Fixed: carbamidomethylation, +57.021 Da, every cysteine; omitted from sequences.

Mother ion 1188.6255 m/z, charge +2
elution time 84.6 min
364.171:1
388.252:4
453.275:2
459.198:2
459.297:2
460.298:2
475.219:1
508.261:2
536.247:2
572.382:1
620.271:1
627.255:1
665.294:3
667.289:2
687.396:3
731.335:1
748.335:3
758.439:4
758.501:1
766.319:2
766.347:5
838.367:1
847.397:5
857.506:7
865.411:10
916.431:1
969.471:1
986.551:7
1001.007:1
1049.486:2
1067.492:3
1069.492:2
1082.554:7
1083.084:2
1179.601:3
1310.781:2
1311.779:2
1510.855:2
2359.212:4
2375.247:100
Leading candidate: VLYCETVSN(+0.98)PLLEVADIAGLAK - 50%; or VLYCETVSNPLLEVADIAGLAK selected as M+1 - 35%; or anything else - 15%
Matched peaks (best match): 388.25 y4 | 459.30 y5 | 572.38 y6 | 687.40 y7 | 758.44 y8 | 857.51 y9 | 986.55 y10 | 1001.01 y19++ | 1082.55 y20++ | 536.25 b4 | 665.29 b5 | 766.35 b6 | 865.41 b7 | 1067.49 b9 | 748.34 b6-H2O | 847.40 b7-H2O | 508.26 a4 | 1179.60 prec-H2O++

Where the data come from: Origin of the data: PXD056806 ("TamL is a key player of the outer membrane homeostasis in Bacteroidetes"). Sample: Flavobacterium johnsoniae. The sample: medium: CYE medium. Protease for the digest: trypsin. Data were collected on timsTOF Pro.